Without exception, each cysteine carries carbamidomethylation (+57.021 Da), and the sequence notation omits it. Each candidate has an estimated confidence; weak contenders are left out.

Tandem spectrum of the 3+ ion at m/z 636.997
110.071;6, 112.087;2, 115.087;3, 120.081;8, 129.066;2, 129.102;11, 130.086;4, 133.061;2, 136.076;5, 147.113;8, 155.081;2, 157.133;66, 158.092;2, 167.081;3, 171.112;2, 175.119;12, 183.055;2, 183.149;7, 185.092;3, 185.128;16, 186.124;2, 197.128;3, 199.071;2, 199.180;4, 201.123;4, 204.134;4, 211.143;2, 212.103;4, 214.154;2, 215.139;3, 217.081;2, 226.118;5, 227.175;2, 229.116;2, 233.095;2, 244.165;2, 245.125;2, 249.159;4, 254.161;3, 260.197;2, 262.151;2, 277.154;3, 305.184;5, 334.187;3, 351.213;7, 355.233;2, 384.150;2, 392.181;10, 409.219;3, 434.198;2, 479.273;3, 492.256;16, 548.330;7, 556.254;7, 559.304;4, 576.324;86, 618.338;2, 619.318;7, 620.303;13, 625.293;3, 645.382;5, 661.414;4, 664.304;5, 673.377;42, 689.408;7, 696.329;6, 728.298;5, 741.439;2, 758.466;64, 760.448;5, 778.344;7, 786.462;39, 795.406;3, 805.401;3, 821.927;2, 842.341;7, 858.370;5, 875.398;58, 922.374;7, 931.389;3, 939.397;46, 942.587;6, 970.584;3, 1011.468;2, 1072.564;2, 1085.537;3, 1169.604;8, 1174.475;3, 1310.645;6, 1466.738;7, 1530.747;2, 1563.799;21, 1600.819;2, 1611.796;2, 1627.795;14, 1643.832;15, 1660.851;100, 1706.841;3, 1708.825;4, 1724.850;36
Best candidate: ALPPRPQPLPNGDM[Oxidation]FSR (confidence 99%)
Elemental formula: C84H133N25O24S; Monoisotopic mass: 1907.9676 Da; Share of listed intensity explained: 65%; Protein's organism: Spodoptera frugiperda; Precursor neutral mass: 1907.969 Da; Order not shown by the fragments: A1-L2, R5-Q7, P8-L9, G12-D13
Annotated peaks: [(175.119, "y1"), (262.151, "y2"), (409.219, "y3"), (556.254, "y4"), (728.298, "y6"), (842.341, "y7"), (939.397, "y8"), (1530.747, "y13"), (1627.795, "y14"), (1724.850, "y15"), (185.128, "b2"), (760.448, "b7"), (970.584, "b9"), (158.092, "y1-NH3"), (245.125, "y2-NH3"), (492.256, "y4-CH4SO"), (664.304, "y6-CH4SO"), (778.344, "y7-CH4SO"), (875.398, "y8-CH4SO"), (922.374, "y8-NH3"), (1085.537, "y10-CH4SO"), (1310.645, "y12-CH4SO"), (1466.738, "y13-CH4SO"), (1563.799, "y14-CH4SO"), (805.401, "y14-H2O++"), (1660.851, "y15-CH4SO"), (1706.841, "y15-H2O"), (157.133, "a2"), (942.587, "a9"), (351.213, "int PPR"), (384.150, "int PNGD"), (479.273, "int PRPQ"), (576.324, "int PPRPQ"), (673.377, "int PPRPQP"), (689.408, "int PRPQPL"), (112.087, "immonium R-NH3"), (120.081, "immonium F")]

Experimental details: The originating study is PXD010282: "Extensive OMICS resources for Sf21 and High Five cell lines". Species listed for the study: Spodoptera frugiperda and Trichoplusia ni. Sample conditions: strain: Sf21; material: cells; extract: tryptic peptides, high pH reversed-phase prefractionated; method: MaxQuant Andromeda peak list, HCD FTMS. Cleaved with trypsin. Fragment peaks have been charge-reduced to 1+ wherever their charge could be determined.